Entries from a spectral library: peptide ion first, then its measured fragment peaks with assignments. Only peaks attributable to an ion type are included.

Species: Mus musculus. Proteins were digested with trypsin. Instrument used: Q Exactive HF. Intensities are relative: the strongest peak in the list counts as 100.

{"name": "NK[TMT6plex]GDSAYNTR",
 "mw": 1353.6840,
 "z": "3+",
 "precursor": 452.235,
 "mz_array": [136.076,158.093,175.119,230.171,259.141,276.167,373.184,390.210,472.309,530.315,553.274,624.312,711.343],
 "intensity_array": [34,15,53,100,8,9,7,18,17,4,29,11,16],
 "assignment": ["immonium Y","y1-NH3","y1","whole tag","y2-NH3","y2","y3-NH3","y3","b2","int. K[TMT6plex]GD","y4","y5","y6"]}
Posterior probability: 0.99

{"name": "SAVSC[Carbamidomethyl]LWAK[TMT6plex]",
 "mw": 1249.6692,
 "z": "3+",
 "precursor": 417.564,
 "mz_array": [133.043,143.118,159.076,159.092,159.113,171.113,187.108,220.075,230.170,240.134,246.127,248.070,258.145,274.122,300.170,308.686,327.166,329.127,343.143,345.177,347.138,359.249,361.153,376.275,447.312,633.391],
 "intensity_array": [13,4,18,100,2,2,6,4,33,4,10,16,13,2,2,2,5,9,3,5,3,3,3,55,90,15],
 "assignment": ["immonium C(cam)","int. AV-CO","b2","immonium W","int. VS-CO","int. AV","int. VS","int. SC[Carbamidomethyl]-CO","whole tag","b3-H2O","int. C[Carbamidomethyl]L-CO","int. SC[Carbamidomethyl]","b3","int. C[Carbamidomethyl]L","int. LW","y3-NH3++","b4-H2O","int. VSC[Carbamidomethyl]-H2O","int. SC[Carbamidomethyl]L-H2O","b4","int. VSC[Carbamidomethyl]","y1-NH3","int. SC[Carbamidomethyl]L","y1","y2","y3"]}
Posterior probability: 0.99

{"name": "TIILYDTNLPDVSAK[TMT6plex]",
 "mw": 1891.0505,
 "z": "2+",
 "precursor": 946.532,
 "mz_array": [136.076,185.092,187.144,197.129,199.071,199.181,213.087,215.139,216.098,217.082,227.176,228.134,230.170,249.160,277.155,279.098,310.213,311.171,312.156,328.223,329.182,331.125,362.135,376.276,380.145,390.238,392.181,441.307,444.209,447.313,505.266,534.345,633.414,748.440,845.493,958.579,1072.619,1173.666],
 "intensity_array": [13,4,77,4,4,12,11,100,12,5,17,5,53,10,7,7,9,3,9,48,6,7,4,44,2,2,6,6,7,30,2,44,49,8,76,8,4,5],
 "assignment": ["immonium Y","int. PD-CO","a2","b2-H2O","int. DT-H2O","int. II-CO","int. PD","b2","int. TN","int. DT","int. II","int. NL","whole tag","int. LY-CO","int. LY","int. YD","b3-H2O","int. TNL-H2O","int. PDV","b3","int. TNL","int. DTN","int. YDT-H2O","y1","int. YDT","int. ILY","int. LYD","b4","int. DTNL","y2","int. ILYD","y3","y4","y5","y6","y7","y8","y9"]}
Posterior probability: 0.99